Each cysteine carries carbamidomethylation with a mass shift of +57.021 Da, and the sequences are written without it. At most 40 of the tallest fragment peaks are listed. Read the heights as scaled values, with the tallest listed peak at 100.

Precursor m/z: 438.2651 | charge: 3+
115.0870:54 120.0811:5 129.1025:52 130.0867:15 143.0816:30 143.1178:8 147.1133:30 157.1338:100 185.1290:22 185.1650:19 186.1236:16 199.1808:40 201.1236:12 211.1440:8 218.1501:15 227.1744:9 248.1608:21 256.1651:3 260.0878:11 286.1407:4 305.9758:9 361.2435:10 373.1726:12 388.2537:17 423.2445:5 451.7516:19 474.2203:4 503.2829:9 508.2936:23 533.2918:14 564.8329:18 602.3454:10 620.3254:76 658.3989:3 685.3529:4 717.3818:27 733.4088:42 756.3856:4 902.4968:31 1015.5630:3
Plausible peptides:
#1 AILLGKDVDGLAK [near certain, 99%]
Modified residues: none
Formula: C59H105N15O18
Calculated mass: 1311.7762 Da
Mass error: -2.1 ppm
Explained intensity: 58%
Species: Clostridioides difficile
Measured neutral mass: 1311.773 Da
Peak labels: 157.1338 a2, 129.1025 y1-H2O, 199.1808 internal IL-CO, 902.4968 y9, 147.1133 y1, 717.3818 y7, 508.2936 y10^2+, 185.1290 b2, 451.7516 y9^2+, 564.8329 y11^2+, 388.2537 y4, 186.1236 internal GK, 130.0867 y1-NH3, 218.1501 y2, 201.1236 y2-NH3, 602.3454 y6, 227.1744 internal IL, 503.2829 y5, 423.2445 y8^2+, 286.1407 internal DGL

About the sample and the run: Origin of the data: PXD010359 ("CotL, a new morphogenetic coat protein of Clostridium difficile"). In terms of species, the sample is from Clostridioides difficile 630. Sample details: strain: 630; material: spores; extract: total spore proteins, urea 8 M. Digest: trypsin. Peptides were fragmented with HCD and the spectra were recorded on Q Exactive HF.